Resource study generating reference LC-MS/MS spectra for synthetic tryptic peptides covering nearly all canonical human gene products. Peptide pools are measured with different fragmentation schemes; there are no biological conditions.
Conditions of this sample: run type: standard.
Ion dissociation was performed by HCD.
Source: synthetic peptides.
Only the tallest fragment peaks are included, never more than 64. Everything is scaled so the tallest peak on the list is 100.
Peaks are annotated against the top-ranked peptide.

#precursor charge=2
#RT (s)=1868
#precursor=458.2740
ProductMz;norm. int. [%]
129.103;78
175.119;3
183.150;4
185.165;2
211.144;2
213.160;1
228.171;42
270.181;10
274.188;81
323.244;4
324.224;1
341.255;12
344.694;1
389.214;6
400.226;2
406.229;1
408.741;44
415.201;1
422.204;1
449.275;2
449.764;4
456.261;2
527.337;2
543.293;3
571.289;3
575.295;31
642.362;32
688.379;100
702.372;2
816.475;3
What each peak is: 688.379 (y5) | 274.188 (y2) | 408.741 (y6++) | 228.171 (b2) | 642.362 (b5) | 575.295 (y4) | 341.255 (b3) | 389.214 (y3) | 323.244 (b3-H2O) | 449.764 (parent-NH3++) | 175.119 (y1) | 543.293 (int. KLWD) | 816.475 (y6) | 211.144 (b2-NH3) | 400.226 (y6-NH3++) | 527.337 (b4) | 415.201 (int. LWD) | 344.694 (y5++)
Candidate: VKLWDVR
Confidence: 0.99
Mods: none | Molecular formula: C43H70N12O10 | Monoisotopic mass: 914.5338 Da | Error: -0.4 ppm | Share of listed intensity explained: 78% | Cleavages seen: 6 of 6 | Measured neutral mass: 914.533 Da